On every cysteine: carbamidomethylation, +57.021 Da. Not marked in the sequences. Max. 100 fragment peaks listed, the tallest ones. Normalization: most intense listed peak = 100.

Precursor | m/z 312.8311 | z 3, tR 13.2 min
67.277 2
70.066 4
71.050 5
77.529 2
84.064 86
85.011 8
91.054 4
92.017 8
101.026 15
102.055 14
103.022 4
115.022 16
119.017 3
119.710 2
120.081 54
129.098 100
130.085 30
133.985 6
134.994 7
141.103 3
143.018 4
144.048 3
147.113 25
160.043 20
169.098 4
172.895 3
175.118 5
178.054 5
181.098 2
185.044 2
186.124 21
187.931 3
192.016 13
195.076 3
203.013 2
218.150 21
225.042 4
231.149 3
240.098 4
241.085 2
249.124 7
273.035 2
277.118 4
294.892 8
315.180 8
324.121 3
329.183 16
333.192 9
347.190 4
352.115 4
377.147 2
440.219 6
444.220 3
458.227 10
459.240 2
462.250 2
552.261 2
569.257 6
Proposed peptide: GKFEQEAK (confidence 0.98)
Mods: none
Precursor mass error: +0.2 ppm
Share of listed intensity explained: 35%
Species: Streptococcus pneumoniae
Neutral mass: 935.471 Da
Order not fixed by the main ion series: G1-K2, E4-Q5
Annotated peaks: F immonium 120.081, y1-NH3 130.085, y1 147.113, y2 218.150, b2 186.124, y3-H2O 329.183, E immonium 102.055, y4-NH3 458.227, b3 333.192, b3-H2O 315.180, b2-NH3 169.098, y3 347.190, b4-H2O 444.220

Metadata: Sample: Streptococcus pneumoniae TIGR4. Recorded for this sample: strain: TIGR4; material: purified 70S ribosome; genotype: wild type; extract: in-gel trypsin digest, three gel slices. Protein cleavage by trypsin. Spectra were acquired on Q Exactive HF.